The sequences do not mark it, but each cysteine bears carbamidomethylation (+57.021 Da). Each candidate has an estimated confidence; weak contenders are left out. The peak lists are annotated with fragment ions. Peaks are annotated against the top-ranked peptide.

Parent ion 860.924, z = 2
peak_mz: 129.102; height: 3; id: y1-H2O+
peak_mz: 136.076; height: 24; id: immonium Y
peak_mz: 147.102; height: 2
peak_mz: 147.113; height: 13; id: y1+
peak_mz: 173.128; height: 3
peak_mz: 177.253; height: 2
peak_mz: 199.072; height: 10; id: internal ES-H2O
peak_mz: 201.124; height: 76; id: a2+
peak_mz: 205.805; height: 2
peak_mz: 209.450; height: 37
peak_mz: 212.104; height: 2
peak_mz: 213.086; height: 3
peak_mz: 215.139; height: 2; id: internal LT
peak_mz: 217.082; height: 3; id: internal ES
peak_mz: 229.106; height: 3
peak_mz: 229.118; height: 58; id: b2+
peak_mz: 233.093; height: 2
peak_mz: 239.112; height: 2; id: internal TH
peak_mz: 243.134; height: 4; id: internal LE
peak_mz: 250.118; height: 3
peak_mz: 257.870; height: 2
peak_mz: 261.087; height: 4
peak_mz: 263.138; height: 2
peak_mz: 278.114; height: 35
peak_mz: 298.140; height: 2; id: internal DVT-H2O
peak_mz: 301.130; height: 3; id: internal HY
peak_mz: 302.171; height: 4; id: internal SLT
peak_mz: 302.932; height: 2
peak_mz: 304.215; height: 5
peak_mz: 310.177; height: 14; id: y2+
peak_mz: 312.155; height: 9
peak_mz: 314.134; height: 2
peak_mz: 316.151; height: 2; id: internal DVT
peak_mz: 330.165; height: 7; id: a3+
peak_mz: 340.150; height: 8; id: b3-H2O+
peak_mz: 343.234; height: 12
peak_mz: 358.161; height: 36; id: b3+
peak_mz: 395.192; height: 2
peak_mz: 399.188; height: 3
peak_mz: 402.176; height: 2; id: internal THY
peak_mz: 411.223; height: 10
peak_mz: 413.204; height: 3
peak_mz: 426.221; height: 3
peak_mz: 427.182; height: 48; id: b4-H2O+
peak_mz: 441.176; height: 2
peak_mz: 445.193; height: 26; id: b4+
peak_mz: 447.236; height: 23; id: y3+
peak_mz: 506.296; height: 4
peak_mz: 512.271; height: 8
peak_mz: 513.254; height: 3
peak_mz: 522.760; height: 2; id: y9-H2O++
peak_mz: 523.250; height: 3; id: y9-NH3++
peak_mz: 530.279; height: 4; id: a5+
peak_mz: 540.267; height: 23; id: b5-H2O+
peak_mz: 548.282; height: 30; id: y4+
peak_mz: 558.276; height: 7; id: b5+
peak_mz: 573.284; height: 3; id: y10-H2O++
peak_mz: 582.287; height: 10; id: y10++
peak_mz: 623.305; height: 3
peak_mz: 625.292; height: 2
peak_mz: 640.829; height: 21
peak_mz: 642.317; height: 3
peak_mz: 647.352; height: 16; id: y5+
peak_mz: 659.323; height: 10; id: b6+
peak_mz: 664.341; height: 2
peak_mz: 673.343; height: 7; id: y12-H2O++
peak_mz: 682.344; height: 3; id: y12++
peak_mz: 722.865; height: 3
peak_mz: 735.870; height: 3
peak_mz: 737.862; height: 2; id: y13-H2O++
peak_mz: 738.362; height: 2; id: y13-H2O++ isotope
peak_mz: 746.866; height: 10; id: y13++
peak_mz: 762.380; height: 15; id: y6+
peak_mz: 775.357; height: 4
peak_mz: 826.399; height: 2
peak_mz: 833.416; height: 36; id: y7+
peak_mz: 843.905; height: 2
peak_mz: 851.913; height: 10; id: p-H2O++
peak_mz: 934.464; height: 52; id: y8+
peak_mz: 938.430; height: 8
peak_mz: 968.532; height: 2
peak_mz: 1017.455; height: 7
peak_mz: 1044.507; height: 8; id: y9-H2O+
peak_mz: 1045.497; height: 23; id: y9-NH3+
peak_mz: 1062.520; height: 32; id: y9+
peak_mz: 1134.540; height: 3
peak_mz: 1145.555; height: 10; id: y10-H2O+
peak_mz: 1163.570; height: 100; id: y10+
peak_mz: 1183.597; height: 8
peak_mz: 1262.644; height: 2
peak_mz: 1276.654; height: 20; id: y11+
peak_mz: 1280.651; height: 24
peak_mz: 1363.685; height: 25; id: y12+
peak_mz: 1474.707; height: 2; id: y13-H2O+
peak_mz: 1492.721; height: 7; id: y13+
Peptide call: DLESLTQTADVTHYK - 0.99
Mods: none | Elemental formula: C74H117N19O28 | Bond coverage: 13 of 14 | Source protein: Argininosuccinate synthase (argG, P77973) | Measured neutral mass: 1719.833 Da

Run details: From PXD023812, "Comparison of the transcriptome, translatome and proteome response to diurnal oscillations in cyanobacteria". The origin of the sample is Synechocystis sp. PCC 6803 substr. GT-I. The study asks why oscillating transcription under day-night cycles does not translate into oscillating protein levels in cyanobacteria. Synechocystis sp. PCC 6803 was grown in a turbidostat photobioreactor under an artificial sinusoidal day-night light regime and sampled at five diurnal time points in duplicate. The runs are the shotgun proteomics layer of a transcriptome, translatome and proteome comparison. Sample details: strain: PCC 6803 substrain GT-I; material: cells; medium: BG-11; setting: turbidostat photobioreactor, artificial day-night light regime, 7% CO2. The proteins had been digested by trypsin. The peptide ions were fragmented by HCD; the mass spectrometer was Q Exactive HF.